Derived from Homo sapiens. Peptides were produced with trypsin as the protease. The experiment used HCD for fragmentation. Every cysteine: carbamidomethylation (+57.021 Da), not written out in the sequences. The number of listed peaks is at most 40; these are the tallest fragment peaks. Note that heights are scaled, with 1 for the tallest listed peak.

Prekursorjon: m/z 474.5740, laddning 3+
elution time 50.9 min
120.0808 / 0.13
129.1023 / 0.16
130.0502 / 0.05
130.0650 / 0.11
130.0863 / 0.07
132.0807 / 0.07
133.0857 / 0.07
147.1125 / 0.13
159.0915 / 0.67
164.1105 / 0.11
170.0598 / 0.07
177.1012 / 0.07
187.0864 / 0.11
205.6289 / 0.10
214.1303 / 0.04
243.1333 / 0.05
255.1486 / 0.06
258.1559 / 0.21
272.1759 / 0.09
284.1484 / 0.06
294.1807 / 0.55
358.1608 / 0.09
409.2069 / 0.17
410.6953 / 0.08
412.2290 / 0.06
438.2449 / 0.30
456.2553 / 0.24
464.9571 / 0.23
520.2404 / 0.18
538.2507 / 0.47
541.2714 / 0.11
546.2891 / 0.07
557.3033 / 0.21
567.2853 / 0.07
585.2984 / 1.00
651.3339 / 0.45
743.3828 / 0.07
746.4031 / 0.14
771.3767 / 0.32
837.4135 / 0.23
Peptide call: RTPTEWIQ[Deamidated]DFK
Match confidence: confident
Next best: none
Molecular formula: C65H96N16O20; Calculated monoisotopic mass: 1420.6987 Da; Error: +1.0 ppm; Matched intensity: 79%; Bonds covered: 8 of 10; Protein match: Acyl-coenzyme A thioesterase THEM4 (THEM4, Q5T1C6); Position in protein: 81-91; Organism: Homo sapiens; Observed mass: 1420.700 Da
Matched peaks:
m/z 147.1125: y1
m/z 294.1807: y2
m/z 409.2069: y3
m/z 538.2507: y4
m/z 651.3339: y5
m/z 837.4135: y6
m/z 258.1559: b2
m/z 456.2553: b4
m/z 585.2984: b5
m/z 771.3767: b6
m/z 129.1023: y1-18
m/z 130.0863: y1-17
m/z 520.2404: y4-18
m/z 410.6953: y6-17^2
m/z 438.2449: b4-18
m/z 567.2853: b5-18
m/z 284.1484: b5-18^2
m/z 557.3033: a5
m/z 743.3828: a6
m/z 243.1333: int. IQ[Deamidated]
m/z 358.1608: int. IQ[Deamidated]D
m/z 120.0808: F immonium
m/z 159.0915: W immonium